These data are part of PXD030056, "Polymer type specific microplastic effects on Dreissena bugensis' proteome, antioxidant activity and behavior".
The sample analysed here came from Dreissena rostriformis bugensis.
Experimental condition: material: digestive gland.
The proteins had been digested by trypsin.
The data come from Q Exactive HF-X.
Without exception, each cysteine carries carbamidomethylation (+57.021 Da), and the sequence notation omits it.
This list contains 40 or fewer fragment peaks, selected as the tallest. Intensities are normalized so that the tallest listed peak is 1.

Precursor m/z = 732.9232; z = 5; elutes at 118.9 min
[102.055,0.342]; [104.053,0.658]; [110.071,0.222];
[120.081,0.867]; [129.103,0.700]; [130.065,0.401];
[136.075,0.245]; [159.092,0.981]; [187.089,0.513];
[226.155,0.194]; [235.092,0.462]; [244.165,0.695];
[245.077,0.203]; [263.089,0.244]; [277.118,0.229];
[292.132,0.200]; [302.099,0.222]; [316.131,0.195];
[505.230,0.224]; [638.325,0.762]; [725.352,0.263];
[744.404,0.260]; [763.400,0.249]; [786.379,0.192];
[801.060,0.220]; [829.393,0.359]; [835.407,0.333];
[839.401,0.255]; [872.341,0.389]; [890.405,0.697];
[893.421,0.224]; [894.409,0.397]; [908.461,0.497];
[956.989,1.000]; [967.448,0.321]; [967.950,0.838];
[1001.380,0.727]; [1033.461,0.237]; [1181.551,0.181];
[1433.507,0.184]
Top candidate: KPDDWDDEMDGEWEPPMIDNPEFKGEWKPK, 90%
Chemical formula: C164H230N38O54S2
Precursor error: -1.8 ppm
Intensity explained: 57%
Backbone bonds with an ion: 9 of 29
Measured neutral mass: 3659.580 Da
Peak assignments:
imm(E)	102.06
imm(M)	104.05
imm(F)	120.08
y1-H2O	129.10
imm(W)	159.09
b2	226.16
y2	244.17
internal DE	245.08
internal EF	277.12
internal DGE	302.10
internal EW	316.13
y16 3+	638.33
y6	744.40
y19 3+	786.38
b7	872.34
y15 2+	908.46
y16 2+	956.99
b8	1001.38
b12	1433.51